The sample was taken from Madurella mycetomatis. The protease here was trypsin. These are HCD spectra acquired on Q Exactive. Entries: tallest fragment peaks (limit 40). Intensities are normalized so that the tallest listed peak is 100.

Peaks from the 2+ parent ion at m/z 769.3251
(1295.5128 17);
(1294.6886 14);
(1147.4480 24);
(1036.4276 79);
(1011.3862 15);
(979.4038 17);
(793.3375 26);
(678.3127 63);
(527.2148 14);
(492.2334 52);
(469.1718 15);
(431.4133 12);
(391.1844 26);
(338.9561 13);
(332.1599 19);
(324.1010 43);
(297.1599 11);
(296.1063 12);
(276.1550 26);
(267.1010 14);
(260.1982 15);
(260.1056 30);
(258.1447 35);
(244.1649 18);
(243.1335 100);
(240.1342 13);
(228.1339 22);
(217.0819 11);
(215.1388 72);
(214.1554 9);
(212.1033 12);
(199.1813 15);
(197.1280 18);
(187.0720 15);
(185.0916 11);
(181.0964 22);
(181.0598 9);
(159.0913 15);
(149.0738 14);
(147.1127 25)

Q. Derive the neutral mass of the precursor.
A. Applying (m/z − 1.00728) × 2 yields 1536.636 Da.

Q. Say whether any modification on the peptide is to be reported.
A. No modification to report.

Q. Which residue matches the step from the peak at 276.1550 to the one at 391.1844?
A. The peaks are 115.0294 apart, matching aspartate (D) with residue mass 115.0269.

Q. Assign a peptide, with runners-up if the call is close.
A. LEMQGGEDWTDEK
Probability: 99%
Alternatives: none

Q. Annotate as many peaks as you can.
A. 243.1335 -> b2, 1036.4276 -> y9, 215.1388 -> a2, 678.3127 -> y5, 492.2334 -> y4, 258.1447 -> y2-H2O, 260.1056 -> internal MQ, 276.1550 -> y2, 793.3375 -> y6, 391.1844 -> y3, 147.1127 -> y1, 1147.4480 -> y10-NH3, 979.4038 -> y8, 1295.5128 -> y11, 187.0720 -> internal GE, 159.0913 -> immonium W, 217.0819 -> internal TD

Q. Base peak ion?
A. m/z 243.1335, ion b2, the first 2 residues (LE), charge 1+.

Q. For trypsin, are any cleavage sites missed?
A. Zero.

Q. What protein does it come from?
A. DnaJ-like protein 1 (MMYC01_202559, A0A175W7P9), residues 403 to 415.